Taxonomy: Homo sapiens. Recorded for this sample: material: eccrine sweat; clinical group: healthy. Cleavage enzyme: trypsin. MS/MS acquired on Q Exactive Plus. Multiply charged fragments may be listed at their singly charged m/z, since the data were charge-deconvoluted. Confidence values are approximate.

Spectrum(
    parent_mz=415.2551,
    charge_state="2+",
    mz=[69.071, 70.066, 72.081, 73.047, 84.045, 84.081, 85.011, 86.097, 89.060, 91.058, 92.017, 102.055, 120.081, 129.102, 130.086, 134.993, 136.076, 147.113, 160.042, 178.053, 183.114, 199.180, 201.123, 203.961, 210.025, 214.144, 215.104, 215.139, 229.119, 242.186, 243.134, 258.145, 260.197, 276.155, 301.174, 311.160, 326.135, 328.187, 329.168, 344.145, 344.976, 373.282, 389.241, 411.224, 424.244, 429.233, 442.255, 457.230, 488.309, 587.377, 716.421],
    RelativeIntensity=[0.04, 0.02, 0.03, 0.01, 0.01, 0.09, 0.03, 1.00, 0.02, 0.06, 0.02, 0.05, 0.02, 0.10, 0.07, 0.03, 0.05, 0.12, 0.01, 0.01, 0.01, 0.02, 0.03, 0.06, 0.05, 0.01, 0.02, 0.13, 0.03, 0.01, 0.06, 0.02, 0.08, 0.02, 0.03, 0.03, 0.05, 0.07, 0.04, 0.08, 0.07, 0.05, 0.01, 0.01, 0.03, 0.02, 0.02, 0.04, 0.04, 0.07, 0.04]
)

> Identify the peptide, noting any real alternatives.
IEVDLLK - confident, 99%

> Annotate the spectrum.
immonium V at 72.081, immonium E-18 at 84.045, immonium K-17 at 84.081, immonium L/I at 86.097, immonium E at 102.055, y1-18 at 129.102, y1-17 at 130.086, y1 at 147.113, internal EV-28 at 201.123, internal VD at 215.104, a2 at 215.139, internal EV at 229.119, y2-18 at 242.186, b2 at 243.134, y2 at 260.197, internal EVD-18 at 326.135, internal VDL at 328.187, internal EVD at 344.145, y3 at 373.282, a4 at 429.233, b4 at 457.230, y4 at 488.309, y5 at 587.377, y6 at 716.421

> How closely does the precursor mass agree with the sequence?
Calculated m/z 415.2551 implies an error of 0.0 ppm.